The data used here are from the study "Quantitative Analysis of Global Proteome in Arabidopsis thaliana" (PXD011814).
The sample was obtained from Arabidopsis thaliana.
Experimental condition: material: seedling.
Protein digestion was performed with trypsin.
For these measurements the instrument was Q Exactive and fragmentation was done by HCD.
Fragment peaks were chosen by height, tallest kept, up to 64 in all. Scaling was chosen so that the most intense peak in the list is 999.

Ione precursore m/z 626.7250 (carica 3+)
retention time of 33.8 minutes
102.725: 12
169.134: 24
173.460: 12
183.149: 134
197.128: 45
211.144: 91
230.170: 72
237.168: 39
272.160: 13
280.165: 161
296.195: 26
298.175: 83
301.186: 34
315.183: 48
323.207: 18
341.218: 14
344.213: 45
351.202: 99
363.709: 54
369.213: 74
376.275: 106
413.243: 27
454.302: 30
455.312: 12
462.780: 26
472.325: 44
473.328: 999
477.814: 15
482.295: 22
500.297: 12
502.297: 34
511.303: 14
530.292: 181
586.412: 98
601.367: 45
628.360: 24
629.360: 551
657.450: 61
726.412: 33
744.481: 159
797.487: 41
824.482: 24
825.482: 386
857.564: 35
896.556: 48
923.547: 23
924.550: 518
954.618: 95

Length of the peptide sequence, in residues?
It has 13 residues.

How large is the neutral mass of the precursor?
1877.153 Da, where the mass equals 3 times (m/z − 1.00728).

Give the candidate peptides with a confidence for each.
(tmt)-NWVPVVPLSALPK(tmt) (confidence 99%)

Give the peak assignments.
473.328 y2, 629.360 b3, 924.550 b6, 825.482 b5, 530.292 b2, 280.165 PLS-18 internal, 744.481 y5, 183.149 PL-28 internal, 376.275 y1, 586.412 y3, 954.618 y7, 211.144 PL internal, 298.175 PLS internal, 369.213 PLSA internal, 230.170 tag ion, 657.450 y4, 896.556 a6, 344.213 b1, 197.128 VP internal, 601.367 a3, 797.487 a5, 237.168 y2^2+, 857.564 y6, 502.297 a2, 726.412 b4, 296.195 VPV internal, 169.134 VP-28 internal, 482.295 PLSAL internal, 477.814 y7^2+, 272.160 LSA internal

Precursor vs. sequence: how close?
A theoretical m/z of 626.7254 puts the error at -0.7 ppm.